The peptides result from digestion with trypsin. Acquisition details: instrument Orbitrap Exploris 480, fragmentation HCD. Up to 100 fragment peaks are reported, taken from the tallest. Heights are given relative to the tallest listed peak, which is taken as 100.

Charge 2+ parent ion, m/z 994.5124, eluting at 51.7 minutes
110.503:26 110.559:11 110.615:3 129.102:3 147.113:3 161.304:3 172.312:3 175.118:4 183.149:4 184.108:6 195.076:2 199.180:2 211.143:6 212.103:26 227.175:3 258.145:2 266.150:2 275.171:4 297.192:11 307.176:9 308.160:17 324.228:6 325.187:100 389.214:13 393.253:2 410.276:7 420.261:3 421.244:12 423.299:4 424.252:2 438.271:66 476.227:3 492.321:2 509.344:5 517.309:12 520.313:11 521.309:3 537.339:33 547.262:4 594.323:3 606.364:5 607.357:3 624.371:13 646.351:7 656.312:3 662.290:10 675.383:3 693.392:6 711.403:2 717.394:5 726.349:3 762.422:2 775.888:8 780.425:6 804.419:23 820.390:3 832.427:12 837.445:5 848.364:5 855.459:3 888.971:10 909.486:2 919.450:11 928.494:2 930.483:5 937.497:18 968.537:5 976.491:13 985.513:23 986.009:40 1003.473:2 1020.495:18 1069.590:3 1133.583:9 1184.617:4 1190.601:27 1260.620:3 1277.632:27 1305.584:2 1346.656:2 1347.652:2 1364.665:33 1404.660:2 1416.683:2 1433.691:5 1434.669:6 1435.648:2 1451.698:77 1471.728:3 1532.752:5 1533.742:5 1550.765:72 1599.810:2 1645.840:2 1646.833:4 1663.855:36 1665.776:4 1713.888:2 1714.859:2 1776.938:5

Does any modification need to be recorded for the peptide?
Modifications to report: none.

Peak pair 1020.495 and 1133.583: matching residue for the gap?
That is a gap of 113.088, so it matches leucine or isoleucine (L/I) (residue mass 113.084).

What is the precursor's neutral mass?
1987.010 Da, obtained as 2 × (m/z − 1.00728).

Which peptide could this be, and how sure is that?
NPIIVSSSGLTDSAEKNQK - 90%

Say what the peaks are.
325.187: b3, 1451.698: y14, 1550.765: y15, 438.271: b4, 986.009: parent-NH3²⁺, 1663.855: y16, 537.339: b5, 1364.665: y13, 1190.601: y11, 1277.632: y12, 212.103: b2, 804.419: y7, 985.513: parent-H2O²⁺, 1020.495: y9, 937.497: y18²⁺, 308.160: b3-NH3, 389.214: y3, 624.371: b6, 832.427: y16²⁺, 421.244: b4-NH3, 517.309: y4, 520.313: b5-NH3, 297.192: a3, 919.450: y8, 888.971: y17²⁺, 307.176: b3-H2O, 1133.583: y10, 775.888: y15²⁺, 646.351: y5, 410.276: a4, 693.392: b7-H2O, 324.228: int PII, 780.425: b8-H2O, 184.108: a2, 211.143: int PI, 1434.669: y14-NH3, 509.344: a5, 1533.742: y15-NH3, 1433.691: y14-H2O, 968.537: b10, 717.394: y6, 1532.752: y15-H2O, 606.364: b6-H2O, 1776.938: y17, 837.445: b9-H2O, 423.299: int PIIV, 1184.617: b12, 275.171: y2, 1646.833: y16-NH3, 183.149: int PI-CO, 227.175: int II, 129.102: y1-H2O, 726.349: y14²⁺, 147.113: y1, 420.261: b4-H2O, 1471.728: b15, 1069.590: b11, 855.459: b9, 258.145: y2-NH3, 1347.652: y13-H2O iso1, 928.494: y18-H2O²⁺, 195.076: b2-NH3, 1599.810: b16, 199.180: int II-CO, 711.403: b7, 1346.656: y13-H2O, 1003.473: y9-NH3, 1645.840: y16-H2O

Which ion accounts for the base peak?
Assignment for m/z 325.187: b3, i.e. the first 3 residues (NPI), charge 1+.

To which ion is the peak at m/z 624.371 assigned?
m/z 624.371 is identified as b6, representing the first 6 residues (NPIIVS), charge 1+.